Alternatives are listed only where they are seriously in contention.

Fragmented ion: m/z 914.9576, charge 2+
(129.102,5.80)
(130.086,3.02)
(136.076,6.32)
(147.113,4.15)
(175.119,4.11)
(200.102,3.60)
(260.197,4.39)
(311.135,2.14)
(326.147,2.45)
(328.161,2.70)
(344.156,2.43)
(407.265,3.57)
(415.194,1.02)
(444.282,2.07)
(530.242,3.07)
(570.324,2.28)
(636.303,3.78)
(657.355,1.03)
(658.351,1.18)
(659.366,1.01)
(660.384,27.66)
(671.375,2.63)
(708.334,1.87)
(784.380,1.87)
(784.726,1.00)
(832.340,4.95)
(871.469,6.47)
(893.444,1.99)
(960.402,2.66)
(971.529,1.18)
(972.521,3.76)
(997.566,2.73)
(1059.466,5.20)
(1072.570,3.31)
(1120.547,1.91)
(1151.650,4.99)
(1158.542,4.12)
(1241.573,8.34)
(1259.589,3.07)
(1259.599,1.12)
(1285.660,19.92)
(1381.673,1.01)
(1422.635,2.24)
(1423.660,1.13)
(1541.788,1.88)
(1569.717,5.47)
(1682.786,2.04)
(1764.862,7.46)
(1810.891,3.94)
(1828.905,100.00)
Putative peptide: ATDRDTGDAGVVTYFLK
Estimated probability: 99%
Molecular formula: C80H125N21O28; Monoisotopic mass: 1827.9003 Da; Error: +0.2 ppm; Matched intensity: 60%; Bond coverage: 9 of 16; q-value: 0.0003; Neutral mass: 1827.901 Da
Assignments:
- 129.102: y1-H2O
- 130.086: y1-NH3
- 136.076: imm Y
- 147.113: y1
- 260.197: y2
- 407.265: y3
- 530.242: b11²⁺
- 570.324: y4
- 671.375: y5
- 832.340: b8
- 960.402: b10
- 997.566: y9
- 1059.466: b11
- 1158.542: b12
- 1241.573: b13-H2O
- 1259.589: b13
- 1422.635: b14
- 1541.788: y14
- 1569.717: b15
- 1682.786: b16
- 1828.905: p

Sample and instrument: Biological source: Nematostella vectensis. The proteins had been digested by trypsin. Data were collected on Q Exactive. Multiply charged fragments may be listed at their singly charged m/z, since the data were charge-deconvoluted.